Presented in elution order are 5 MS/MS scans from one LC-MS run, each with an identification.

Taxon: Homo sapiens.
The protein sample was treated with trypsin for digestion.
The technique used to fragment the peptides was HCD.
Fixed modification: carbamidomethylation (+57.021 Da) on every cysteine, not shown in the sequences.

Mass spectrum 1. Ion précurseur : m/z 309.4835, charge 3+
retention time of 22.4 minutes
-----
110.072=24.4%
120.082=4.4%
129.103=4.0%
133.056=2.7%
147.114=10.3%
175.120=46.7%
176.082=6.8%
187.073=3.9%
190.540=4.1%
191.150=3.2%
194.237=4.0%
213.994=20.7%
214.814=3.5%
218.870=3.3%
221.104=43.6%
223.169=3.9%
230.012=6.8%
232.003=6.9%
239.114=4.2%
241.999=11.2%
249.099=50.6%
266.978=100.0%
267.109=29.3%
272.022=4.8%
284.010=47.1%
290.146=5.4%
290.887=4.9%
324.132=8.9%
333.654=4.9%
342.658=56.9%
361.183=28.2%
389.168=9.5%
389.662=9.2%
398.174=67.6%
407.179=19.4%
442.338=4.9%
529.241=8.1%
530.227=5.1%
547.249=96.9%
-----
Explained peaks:
110.072  immonium H
175.120  y1
187.073  internal-GE
239.114  internal-EH-28
249.099  internal-EH-18
267.109  internal-EH
290.146  y2
324.132  internal-EHG
333.654  y6-18^2
342.658  y6^2
361.183  y3
398.174  y7-18^2
407.179  y7^2
529.241  y5-18
530.227  y5-17
547.249  y5
Candidate sequences:
#1 LEHGEADR (confident)
Mods: none
Elemental formula: C37H59N13O15

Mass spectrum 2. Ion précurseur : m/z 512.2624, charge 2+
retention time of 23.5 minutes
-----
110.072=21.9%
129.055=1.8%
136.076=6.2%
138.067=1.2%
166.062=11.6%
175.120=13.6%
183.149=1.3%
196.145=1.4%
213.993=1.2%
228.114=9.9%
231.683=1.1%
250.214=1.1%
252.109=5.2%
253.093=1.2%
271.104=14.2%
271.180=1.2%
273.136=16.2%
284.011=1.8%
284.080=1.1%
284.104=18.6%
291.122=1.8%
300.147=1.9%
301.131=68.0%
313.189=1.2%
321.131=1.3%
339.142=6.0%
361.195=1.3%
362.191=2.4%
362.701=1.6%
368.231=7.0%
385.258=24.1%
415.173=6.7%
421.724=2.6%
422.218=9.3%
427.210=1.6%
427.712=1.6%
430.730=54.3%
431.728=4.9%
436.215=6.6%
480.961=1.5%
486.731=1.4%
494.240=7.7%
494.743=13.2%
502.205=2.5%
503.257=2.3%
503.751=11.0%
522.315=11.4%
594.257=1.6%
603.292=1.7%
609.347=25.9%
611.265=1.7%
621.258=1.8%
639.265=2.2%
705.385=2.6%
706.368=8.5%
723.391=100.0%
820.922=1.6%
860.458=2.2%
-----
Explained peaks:
110.072  immonium H
136.076  immonium Y
175.120  y1
252.109  internal-HN
271.180  y2-17
273.136  a2
301.131  b2
321.131  internal-HNS-18
339.142  internal-HNS
368.231  y3-17
385.258  y3
415.173  b3
421.724  y7-18^2
422.218  y7-17^2
430.730  y7^2
502.205  b4
503.257  prec-18^2
503.751  prec-17^2
522.315  y4
609.347  y5
621.258  b5-18
639.265  b5
705.385  y6-18
706.368  y6-17
723.391  y6
860.458  y7
Candidate sequences:
#1 YHNSHPLR (confident)
Mods: none
Elemental formula: C45H66N16O12

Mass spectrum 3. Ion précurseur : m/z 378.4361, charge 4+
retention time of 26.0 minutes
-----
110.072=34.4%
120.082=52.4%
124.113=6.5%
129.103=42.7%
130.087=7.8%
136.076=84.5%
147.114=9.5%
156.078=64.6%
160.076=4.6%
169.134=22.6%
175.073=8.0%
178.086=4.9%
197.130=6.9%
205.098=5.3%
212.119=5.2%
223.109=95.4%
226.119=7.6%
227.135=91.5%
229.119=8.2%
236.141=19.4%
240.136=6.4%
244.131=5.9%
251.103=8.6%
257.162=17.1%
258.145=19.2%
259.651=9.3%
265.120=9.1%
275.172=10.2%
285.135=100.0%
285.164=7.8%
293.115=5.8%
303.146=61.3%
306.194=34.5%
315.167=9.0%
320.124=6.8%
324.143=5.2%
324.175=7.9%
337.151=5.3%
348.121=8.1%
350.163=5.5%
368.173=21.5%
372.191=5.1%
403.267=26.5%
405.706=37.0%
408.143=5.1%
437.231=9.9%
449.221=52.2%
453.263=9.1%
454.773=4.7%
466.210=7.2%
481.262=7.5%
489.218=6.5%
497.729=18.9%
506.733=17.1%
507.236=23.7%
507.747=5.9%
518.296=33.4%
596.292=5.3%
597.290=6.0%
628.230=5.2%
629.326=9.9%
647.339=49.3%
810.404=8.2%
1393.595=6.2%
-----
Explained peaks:
110.072  immonium H
120.082  immonium F
129.103  y1-18
130.087  y1-17
136.076  immonium Y
147.114  y1
223.109  internal-SY-28
229.119  internal-LD
244.131  internal-DK
251.103  internal-SY
257.162  y2-18
258.145  y2-17
259.651  y4^2
265.120  internal-YE-28
275.172  y2
285.135  b2
293.115  internal-YE
315.167  y5-18^2
324.175  y5^2
368.173  b3-18
372.191  internal-DKQ
403.267  y3
405.706  y6^2
408.143  internal-YED
449.221  y7^2
481.262  b4-18
497.729  y8-18^2
506.733  y8^2
518.296  y4
629.326  y5-18
647.339  y5
810.404  y6
Candidate sequences:
#1 FHTLDSYEDKQK (confident)
Mods: none
Elemental formula: C67H99N17O23

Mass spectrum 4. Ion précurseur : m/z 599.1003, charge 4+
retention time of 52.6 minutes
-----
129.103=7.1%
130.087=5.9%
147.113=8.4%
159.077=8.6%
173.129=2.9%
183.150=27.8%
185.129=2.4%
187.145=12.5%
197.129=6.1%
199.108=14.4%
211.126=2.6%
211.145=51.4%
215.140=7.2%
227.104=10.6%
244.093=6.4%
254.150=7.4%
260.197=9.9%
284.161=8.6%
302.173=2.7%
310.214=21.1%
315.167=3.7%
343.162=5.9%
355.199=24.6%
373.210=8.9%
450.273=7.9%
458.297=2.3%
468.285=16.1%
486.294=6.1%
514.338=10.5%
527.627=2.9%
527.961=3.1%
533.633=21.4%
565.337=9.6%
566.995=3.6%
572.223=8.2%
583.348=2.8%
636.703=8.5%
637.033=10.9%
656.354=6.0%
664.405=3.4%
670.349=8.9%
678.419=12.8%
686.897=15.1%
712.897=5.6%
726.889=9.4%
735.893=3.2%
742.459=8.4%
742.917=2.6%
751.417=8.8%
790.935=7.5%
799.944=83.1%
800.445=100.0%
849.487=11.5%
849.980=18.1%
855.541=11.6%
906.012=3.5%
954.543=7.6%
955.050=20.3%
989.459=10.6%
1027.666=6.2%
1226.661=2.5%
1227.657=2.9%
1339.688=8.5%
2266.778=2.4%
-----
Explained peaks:
129.103  y1-18
130.087  y1-17
147.113  y1
159.077  b2
183.150  internal-IP-28
185.129  internal-LA
187.145  y3^2
197.129  internal-VP
199.108  internal-PE-28
211.145  internal-IP
215.140  internal-LT
227.104  internal-PE
254.150  b3-18
260.197  y2
284.161  internal-SLT-18
302.173  internal-SLT
310.214  internal-PLV
355.199  b4-18
373.210  b4
458.297  a5
468.285  b5-18
486.294  b5
514.338  y9^2
533.633  y14^3
565.337  b6-18
572.223  internal-PETED
583.348  b6
636.703  y17^3
637.033  y17^3 13C
678.419  b7-18
686.897  y12^2
751.417  y13^2
790.935  y14-18^2
799.944  y14^2
800.445  y14^2 13C
849.487  y15^2
954.543  y17^2
1027.666  y9
Candidate sequences:
#1 ASLTIPLVPETEDDRKLAALLK (confident)
Mods: none
Elemental formula: C107H185N27O34

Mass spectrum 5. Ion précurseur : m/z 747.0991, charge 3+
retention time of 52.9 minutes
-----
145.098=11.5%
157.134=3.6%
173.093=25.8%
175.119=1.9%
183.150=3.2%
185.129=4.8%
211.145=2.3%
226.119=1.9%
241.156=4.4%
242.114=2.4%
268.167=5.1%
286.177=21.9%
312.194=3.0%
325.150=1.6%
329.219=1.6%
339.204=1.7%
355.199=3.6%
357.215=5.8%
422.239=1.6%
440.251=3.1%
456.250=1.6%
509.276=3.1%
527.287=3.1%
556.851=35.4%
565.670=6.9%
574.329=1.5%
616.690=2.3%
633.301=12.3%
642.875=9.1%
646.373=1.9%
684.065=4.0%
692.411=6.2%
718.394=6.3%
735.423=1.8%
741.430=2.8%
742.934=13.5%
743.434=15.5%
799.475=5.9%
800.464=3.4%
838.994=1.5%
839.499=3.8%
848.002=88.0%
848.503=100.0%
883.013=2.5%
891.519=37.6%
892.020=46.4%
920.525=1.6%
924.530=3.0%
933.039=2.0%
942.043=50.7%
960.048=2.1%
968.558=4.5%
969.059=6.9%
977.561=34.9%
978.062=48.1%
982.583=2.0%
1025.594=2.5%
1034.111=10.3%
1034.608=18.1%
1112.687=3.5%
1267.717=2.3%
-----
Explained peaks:
145.098  a2
173.093  b2
175.119  y1
268.167  b3-18
286.177  b3
339.204  b4-18
357.215  b4
440.251  b5-18
527.287  b6-18
556.851  y9^2
642.875  y11^2
692.411  y12^2
741.430  prec-17^3
742.934  y13^2
743.434  y13^2 13C
799.475  y14^2
838.994  y15-18^2
839.499  y15-17^2
848.002  y15^2
848.503  y15^2 13C
883.013  y16-17^2
891.519  y16^2
892.020  y16^2 13C
933.039  y17-18^2
942.043  y17^2
968.558  y18-18^2
969.059  y18-17^2
977.561  y18^2
978.062  y18^2 13C
982.583  y8-17
1025.594  y19-17^2
1034.111  y19^2
1034.608  y19^2 13C
1112.687  y9
1267.717  y11-17
Candidate sequences:
#1 TALATSPITVGDLGIVRRRSR (fairly confident)
Mods: none
Elemental formula: C95H171N33O29